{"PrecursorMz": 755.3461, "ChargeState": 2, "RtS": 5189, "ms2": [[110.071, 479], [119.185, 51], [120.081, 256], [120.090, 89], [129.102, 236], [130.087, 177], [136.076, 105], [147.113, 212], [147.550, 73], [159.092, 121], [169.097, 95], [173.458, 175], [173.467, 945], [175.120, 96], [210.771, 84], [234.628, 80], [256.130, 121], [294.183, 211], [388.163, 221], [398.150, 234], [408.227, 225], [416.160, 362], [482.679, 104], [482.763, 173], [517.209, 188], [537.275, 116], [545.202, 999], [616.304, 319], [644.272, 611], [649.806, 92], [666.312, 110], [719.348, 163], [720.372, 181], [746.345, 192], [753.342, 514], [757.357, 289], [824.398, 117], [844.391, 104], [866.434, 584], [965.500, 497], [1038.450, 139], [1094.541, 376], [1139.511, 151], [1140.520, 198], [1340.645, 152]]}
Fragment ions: y1+ 147.113, y2+ 294.183, y3+ 408.227, y4+ 537.275, y5+ 666.312, y6+ 753.342, y7+ 866.434, y8+ 965.500, y9+ 1094.541, y10++ 616.304, b3+ 416.160, b4+ 545.202, b5+ 644.272, b6+ 757.357, b7+ 844.391, y1-H2O+ 129.102, y1-NH3+ 130.087, b3-H2O+ 398.150, a3+ 388.163, a4+ 517.209, p-H2O++ 746.345, imm. H 110.071, imm. F 120.081, imm. Y 136.076
Sequence: [Formyl]-YSHEVLSEENFK
Chance of being right: 85%
Close rivals: none
Modified residues: formylation on the N-terminus; Molecular formula: C67H96N16O24; Bond coverage: 10 of 11; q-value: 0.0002; Observed mass: 1508.678 Da; Residues the ladder does not order: Y1-S2

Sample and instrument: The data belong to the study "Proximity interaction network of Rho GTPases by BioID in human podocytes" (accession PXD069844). Sample species: Homo sapiens. BioID proximity labelling in immortalized human podocytes with BirA-tagged RhoA, Rac1 and Cdc42 baits. Baits cover wild-type, nucleotide-free and constitutively active forms to map interactors of each nucleotide state. Sample conditions: material: immortalized podocytes, streptavidin pulldown; treatment: BioID bait Cdc42; genotype: wild type. The digesting enzyme was trypsin. The data come from Orbitrap Fusion.